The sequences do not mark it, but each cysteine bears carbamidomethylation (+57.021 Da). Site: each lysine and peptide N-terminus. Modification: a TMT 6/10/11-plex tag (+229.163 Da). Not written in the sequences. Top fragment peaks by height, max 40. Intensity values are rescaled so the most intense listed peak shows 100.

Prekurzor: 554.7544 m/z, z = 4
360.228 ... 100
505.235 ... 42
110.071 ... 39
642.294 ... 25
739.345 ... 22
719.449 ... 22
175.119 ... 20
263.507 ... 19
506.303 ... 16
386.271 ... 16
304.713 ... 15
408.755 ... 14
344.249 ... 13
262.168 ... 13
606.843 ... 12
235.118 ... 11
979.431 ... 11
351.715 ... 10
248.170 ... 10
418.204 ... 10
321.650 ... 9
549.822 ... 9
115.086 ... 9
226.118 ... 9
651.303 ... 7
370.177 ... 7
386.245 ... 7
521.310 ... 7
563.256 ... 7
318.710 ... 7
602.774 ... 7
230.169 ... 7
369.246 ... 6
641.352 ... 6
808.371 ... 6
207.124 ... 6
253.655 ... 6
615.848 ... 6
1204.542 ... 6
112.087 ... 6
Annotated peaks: 360.228 is b4-H3PO4++, 505.235 is y4+, 110.071 is H immonium, 642.294 is y5+, 739.345 is y6+, 719.449 is b4-H3PO4+, 175.119 is y1+, 506.303 is b2-NH3+, 386.271 is b1+, 408.755 is b5-H3PO4++, 262.168 is b2++, 606.843 is b9-H3PO4++, 235.118 is int(PH), 979.431 is y9-H3PO4+, 418.204 is y3+, 321.650 is y5++, 549.822 is b8-H3PO4++, 226.118 is int(PQ), 651.303 is y12-H3PO4++, 370.177 is y6++, 521.310 is b7-H3PO4++, 318.710 is b3++, 602.774 is y11-H3PO4++, 230.169 is whole tag, 808.371 is y7-H3PO4+, 207.124 is int(PH-CO), 253.655 is b2-NH3++, 1204.542 is y11-H3PO4+, 112.087 is R-NH3 immonium
Matches:
1. RHLT(ph)PPQGNS(ph)PHSNER | 99%
Precursor error: -0.1 ppm; Intensity explained: 81%; Cleavages seen: 8 of 15; Protein: Protein Shroom3 (SHROOM3, Q8TF72); Location: 573-588; Stretches of unproven order: T4-S10, N14-E15

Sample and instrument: Organism: Homo sapiens. Experimental condition: material: biliary tract cancer cells; strain: KKU-100; time: 30 min; extract: Fe(III)-IMAC phosphopeptide enrichment. Digestion enzyme: trypsin. Instrument for these spectra: Q Exactive.